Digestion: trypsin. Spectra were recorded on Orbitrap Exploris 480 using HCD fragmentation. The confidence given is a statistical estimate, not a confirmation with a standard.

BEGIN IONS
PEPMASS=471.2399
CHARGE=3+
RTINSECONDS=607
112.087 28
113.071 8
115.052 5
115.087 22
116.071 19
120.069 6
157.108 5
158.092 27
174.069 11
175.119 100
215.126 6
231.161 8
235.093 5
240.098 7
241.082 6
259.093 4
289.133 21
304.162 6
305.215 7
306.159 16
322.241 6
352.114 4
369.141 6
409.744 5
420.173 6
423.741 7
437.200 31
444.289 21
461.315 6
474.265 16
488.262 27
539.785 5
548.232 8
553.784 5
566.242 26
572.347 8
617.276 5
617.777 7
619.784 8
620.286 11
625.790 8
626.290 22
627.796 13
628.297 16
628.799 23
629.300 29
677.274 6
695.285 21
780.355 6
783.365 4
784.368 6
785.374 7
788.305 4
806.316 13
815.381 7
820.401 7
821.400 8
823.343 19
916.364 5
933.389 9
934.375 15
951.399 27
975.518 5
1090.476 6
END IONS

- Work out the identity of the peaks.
  y1 175.119; y2 306.159; y3 437.200; y4 566.242; y5 695.285; y6 823.343; y7 951.399; b1 461.315; b1++ 231.161; b4++ 423.741; b5 975.518; b5++ 488.262; b6++ 553.784; y1-H2O 157.108; y1-NH3 158.092; y2-NH3 289.133; y3-NH3 420.173; y4-H2O 548.232; y5-H2O 677.274; y6-NH3 806.316; y7-H2O 933.389; y7-NH3 934.375; b2-NH3 572.347; internal-EE-H2O 241.082; internal-EE 259.093; immonium R-NH3 112.087; intact tag 305.215

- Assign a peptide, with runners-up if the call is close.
  [TMTpro]-RQQEEMMR (high, 99%)

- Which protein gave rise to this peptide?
  Non-POU domain-containing octamer-binding protein (NONO, Q15233), residues 357 to 364.

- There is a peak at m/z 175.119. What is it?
  m/z 175.119 = y1; the last residue (R), charge 1+.